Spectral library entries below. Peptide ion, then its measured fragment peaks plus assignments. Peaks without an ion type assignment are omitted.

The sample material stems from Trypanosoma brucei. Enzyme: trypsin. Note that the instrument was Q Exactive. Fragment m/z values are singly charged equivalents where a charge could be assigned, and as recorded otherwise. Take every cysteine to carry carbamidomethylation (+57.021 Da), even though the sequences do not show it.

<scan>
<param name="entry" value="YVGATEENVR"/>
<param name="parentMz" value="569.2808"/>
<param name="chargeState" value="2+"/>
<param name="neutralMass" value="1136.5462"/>
<mz>101.071 102.055 129.066 136.076 155.081 173.092 175.119 230.113 235.144 263.139 320.160 388.229 517.276 646.313 747.361 818.403 857.410 875.422 974.479</mz>
<intensity>35 60 16 675 38 12 99 15 586 91 38 12 104 40 143 95 16 999 55</intensity>
<label>"GA-CO internal" "imm(E)" "GA internal" "imm(Y)" "AT-H2O internal" "AT internal" "y1" "GAT internal" "a2" "b2" "b3" "y3" "y4" "y5" "y6" "y7" "y8-H2O" "y8" "y9"</label>
</scan>
Chance of being right: 0.99

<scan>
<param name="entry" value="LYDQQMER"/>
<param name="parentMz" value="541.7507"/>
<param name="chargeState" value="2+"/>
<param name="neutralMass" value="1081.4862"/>
<mz>101.072 102.056 104.053 112.087 136.076 158.093 175.119 216.100 244.094 249.160 251.103 277.155 279.098 304.162 372.150 418.175 435.206 563.262 673.311 674.293 691.320 789.323 806.347 969.409</mz>
<intensity>280 44 22 44 999 27 293 17 44 534 657 78 72 48 25 13 101 111 26 95 404 66 955 432</intensity>
<label>"imm(Q)" "imm(E)" "imm(M)" "imm(R-NH3)" "imm(Y)" "y1-NH3" "y1" "DQ-CO internal" "DQ internal" "a2" "YD-CO internal" "b2" "YD internal" "y2" "DQQ internal" "y3-NH3" "y3" "y4" "y5-H2O" "y5-NH3" "y5" "y6-NH3" "y6" "y7"</label>
</scan>
Chance of being right: 0.99

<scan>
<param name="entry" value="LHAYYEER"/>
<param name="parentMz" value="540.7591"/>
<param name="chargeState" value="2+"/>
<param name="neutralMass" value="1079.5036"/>
<mz>102.055 110.072 136.076 158.092 175.119 223.155 234.123 251.150 304.161 322.186 398.169 596.266 759.332 830.369 967.427 1080.507</mz>
<intensity>80 351 171 34 272 119 190 509 188 106 16 65 327 999 393 40</intensity>
<label>"imm(E)" "imm(H)" "imm(Y)" "y1-NH3" "y1" "a2" "b4-H2O++" "b2" "y2" "b3" "AYY internal" "y4" "y5" "y6" "y7" "parent"</label>
</scan>
Chance of being right: 0.99

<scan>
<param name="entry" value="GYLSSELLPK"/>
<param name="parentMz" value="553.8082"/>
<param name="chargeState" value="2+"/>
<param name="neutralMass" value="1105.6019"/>
<mz>102.055 129.102 130.087 136.076 147.113 193.097 221.092 226.155 244.166 304.114 357.247 417.201 470.338 545.294 686.409 773.440 886.521</mz>
<intensity>162 721 146 766 444 999 489 81 539 65 89 86 40 38 77 605 173</intensity>
<label>"imm(E)" "y1-H2O" "y1-NH3" "imm(Y)" "y1" "a2" "b2" "y2-H2O" "y2" "SSE internal" "y3" "LSSE internal" "y4" "parent-NH3++" "y6" "y7" "y8"</label>
</scan>
Chance of being right: 0.99

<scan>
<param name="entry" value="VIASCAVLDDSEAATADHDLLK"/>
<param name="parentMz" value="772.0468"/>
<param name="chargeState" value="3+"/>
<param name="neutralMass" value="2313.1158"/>
<mz>102.056 110.072 129.103 130.086 133.044 147.113 185.165 213.160 284.198 301.097 319.108 331.144 390.144 418.178 625.372 750.846 811.436 856.927 892.438 912.480 972.440 983.520 1054.558 1270.622 1385.642 1500.673 1613.766 2030.929 2101.940</mz>
<intensity>100 105 162 78 71 193 999 545 129 69 185 100 127 87 82 75 123 87 158 221 73 149 135 61 61 77 270 81 132</intensity>
<label>"imm(E)" "imm(H)" "y1-H2O" "y1-NH3" "imm(C(cam))" "y1" "a2" "b2" "b3" "ASC-H2O internal" "ASC internal" "CAV internal" "ASCA internal" "SCAV internal" "y5" "y14++" "y7" "y16++" "y17++" "y8" "y18++" "y9" "y10" "y12" "y13" "y14" "y15" "y19" "y20"</label>
</scan>
Chance of being right: 0.99